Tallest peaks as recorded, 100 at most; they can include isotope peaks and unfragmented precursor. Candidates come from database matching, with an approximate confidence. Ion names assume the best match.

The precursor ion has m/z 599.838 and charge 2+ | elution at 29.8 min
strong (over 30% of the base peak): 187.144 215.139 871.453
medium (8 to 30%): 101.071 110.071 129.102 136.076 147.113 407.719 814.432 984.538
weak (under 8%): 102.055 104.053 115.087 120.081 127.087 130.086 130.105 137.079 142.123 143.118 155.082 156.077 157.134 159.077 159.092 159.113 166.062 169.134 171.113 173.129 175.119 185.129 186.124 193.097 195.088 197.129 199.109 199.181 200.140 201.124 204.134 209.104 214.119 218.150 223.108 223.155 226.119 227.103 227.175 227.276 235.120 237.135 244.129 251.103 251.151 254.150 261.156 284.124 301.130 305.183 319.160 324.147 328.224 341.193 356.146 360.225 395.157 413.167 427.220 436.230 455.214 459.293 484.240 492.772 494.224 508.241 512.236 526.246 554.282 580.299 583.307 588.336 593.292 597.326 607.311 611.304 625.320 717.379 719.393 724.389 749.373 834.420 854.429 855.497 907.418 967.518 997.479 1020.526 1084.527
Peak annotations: 147.11 = y1 +K, 261.16 = y2 +N, 360.23 = y3 +V, 459.29 = y4 +V, 588.34 = y5 +E, 717.38 = y6 +E, 814.43 = y7 +P, 407.72 = y7^2, 871.45 = y8 +G, 436.23 = y8^2, 984.54 = y9 +L, 492.77 = y9^2, 215.14 = b2 +TI, 328.22 = b3 +L, 129.10 = y1-18, 130.09 = y1-17, 244.13 = y2-17, 854.43 = y8-17, 427.22 = y8-18^2, 967.52 = y9-17, 197.13 = b2-18, 187.14 = a2, 127.09 = internal GP-28, 143.12 = internal LG-28, 155.08 = internal GP, 171.11 = internal LG, 186.12 = internal VN-28, 199.11 = internal PE-28, 199.18 = internal IL-28, 214.12 = internal VN, 227.10 = internal PE, 227.18 = internal IL, 284.12 = internal GPE, 356.15 = internal PEE, 413.17 = internal GPEE, 455.21 = internal PEEV, 554.28 = internal PEEVV, 102.06 = Imm-E, 130.11 = y1-18 iso1
Putative IDs:
1. TILGPEEVVNK	confident, 99%
Modified residues: none | Chemical formula: C53H91N13O18 | Share of listed intensity explained: 66% | Observed mass: 1197.661 Da

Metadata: Proteolysis was carried out with trypsin. Fragmentation was carried out by HCD.